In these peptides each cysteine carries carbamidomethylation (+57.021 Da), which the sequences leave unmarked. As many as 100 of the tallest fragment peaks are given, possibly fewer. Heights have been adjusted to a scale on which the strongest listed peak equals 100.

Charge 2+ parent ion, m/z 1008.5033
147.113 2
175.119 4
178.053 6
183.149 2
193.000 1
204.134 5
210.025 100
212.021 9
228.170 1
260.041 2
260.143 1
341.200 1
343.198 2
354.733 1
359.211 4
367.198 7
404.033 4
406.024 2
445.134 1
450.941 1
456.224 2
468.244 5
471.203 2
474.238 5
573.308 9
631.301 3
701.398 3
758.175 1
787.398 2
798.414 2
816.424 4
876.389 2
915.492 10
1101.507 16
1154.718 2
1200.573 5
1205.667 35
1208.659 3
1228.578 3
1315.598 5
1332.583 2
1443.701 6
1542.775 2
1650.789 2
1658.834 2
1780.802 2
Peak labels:
y1 +K: 147.11
y2 +G: 204.13
y3 +Y: 367.20
y4 +T: 468.24
y5 +Y: 631.30
y7 +NM: 876.39
y9 +PQ: 1101.51
y10 +V: 1200.57
y11 +D: 1315.60
y12 +K: 1443.70
y13 +V: 1542.78
b2 +KM: 260.14
b3 +V: 359.21
b4 +D: 474.24
b5 +V: 573.31
b6 +K: 701.40
b7 +D: 816.42
b8 +V: 915.49
b3-H2O: 341.20
b4-H2O: 456.22
b7-H2O: 798.41
int DVK: 343.20
int PQNM: 471.20
Best candidate: KMVDVKDVPQNMYTYGK (confidence 99%)
Molecular formula: C89H142N22O27S2; Calculated mass: 2014.9856 Da; Explained intensity: 36%; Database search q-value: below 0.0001; Species: Leishmania tarentolae

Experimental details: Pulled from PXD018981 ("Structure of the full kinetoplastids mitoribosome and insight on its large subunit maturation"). Organisms in this study: Leishmania tarentolae and Trypanosoma cruzi cruzi. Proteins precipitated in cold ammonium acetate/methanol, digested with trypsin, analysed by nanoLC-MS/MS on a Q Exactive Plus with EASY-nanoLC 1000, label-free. Enzyme: trypsin. The technique used to fragment the peptides was HCD.